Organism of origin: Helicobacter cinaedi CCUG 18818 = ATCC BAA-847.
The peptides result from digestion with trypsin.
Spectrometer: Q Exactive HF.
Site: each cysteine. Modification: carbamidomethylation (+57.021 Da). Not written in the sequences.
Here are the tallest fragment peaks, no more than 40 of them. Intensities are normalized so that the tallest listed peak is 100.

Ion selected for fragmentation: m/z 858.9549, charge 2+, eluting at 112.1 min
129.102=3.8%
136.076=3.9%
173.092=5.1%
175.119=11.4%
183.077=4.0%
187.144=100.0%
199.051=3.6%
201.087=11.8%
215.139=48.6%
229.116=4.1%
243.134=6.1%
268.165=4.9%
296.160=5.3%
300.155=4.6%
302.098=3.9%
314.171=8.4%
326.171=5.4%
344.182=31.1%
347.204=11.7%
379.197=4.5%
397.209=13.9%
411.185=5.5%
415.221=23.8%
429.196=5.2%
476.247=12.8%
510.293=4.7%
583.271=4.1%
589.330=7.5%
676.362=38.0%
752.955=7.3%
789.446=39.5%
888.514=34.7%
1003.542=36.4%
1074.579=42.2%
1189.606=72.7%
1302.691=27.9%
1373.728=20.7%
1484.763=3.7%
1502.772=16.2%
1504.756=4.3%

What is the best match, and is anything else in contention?
TIEALDADVISIETAR, probability 99%

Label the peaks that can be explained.
ion	m/z
a2	187.144
y11	1189.606
b2	215.139
y10	1074.579
y7	789.446
y6	676.362
y9	1003.542
y8	888.514
b3	344.182
y12	1302.691
b4	415.221
y13	1373.728
y14	1502.772
b4-H2O	397.209
y4	476.247
int(EA)	201.087
y3	347.204
y1	175.119
int(IEA)	314.171
y5	589.330
int(IE)	243.134
b3-H2O	326.171
int(IEA-H2O)	296.160
int(EALD)	429.196
int(TA)	173.092
b5-H2O	510.293
int(ALD)	300.155
int(LD)	229.116
int(EA-H2O)	183.077
int(DAD)	302.098
y14-H2O	1484.763

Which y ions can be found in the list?
y1, y3, y4, y5, y6, y7, y8, y9, y10, y11, y12, y13 and y14.

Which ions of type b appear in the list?
b2, b3 and b4.

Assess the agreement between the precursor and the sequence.
The calculated value is m/z 858.9543, and the resulting error is +0.6 ppm.

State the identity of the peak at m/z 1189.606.
Peak at m/z 1189.606, assigned y11: the last 11 residues (DADVISIETAR), charge 1+.